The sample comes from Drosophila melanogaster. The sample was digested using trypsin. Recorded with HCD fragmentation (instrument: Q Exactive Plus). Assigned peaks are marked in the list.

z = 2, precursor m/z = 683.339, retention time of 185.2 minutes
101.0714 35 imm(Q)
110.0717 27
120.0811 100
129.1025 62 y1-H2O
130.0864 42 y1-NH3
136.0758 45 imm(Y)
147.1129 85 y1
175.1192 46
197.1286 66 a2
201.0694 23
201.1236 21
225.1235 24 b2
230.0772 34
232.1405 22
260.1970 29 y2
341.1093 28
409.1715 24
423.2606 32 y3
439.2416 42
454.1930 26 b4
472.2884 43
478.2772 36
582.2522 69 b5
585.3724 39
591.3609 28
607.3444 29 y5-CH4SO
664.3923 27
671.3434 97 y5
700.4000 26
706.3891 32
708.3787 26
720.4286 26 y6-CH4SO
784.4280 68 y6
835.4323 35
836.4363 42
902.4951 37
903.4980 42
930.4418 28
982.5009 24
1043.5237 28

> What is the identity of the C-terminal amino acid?
Lysine, symbol K.

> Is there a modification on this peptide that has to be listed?
Yes, namely cyclisation to pyroglutamate on the N-terminus and oxidation on M8.

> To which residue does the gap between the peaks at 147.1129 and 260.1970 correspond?
Observed difference: 113.0841. Matching residue: leucine or isoleucine (L/I). Residue mass: 113.0841.

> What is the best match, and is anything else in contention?
- (pyro)-QIDNQLTM(ox)YLK - confident, 99%
Probable second peptide in the scan: RNPAPTAQC(nem)FEDIFVGR, 3+, precursor 682.67. Ions: y1 175.1192, y2 232.1405, b4 439.2416, y4 478.2772, y5 591.3609, y6 706.3891, b7 708.3787, y7 835.4323, b8 836.4363, y8 982.5009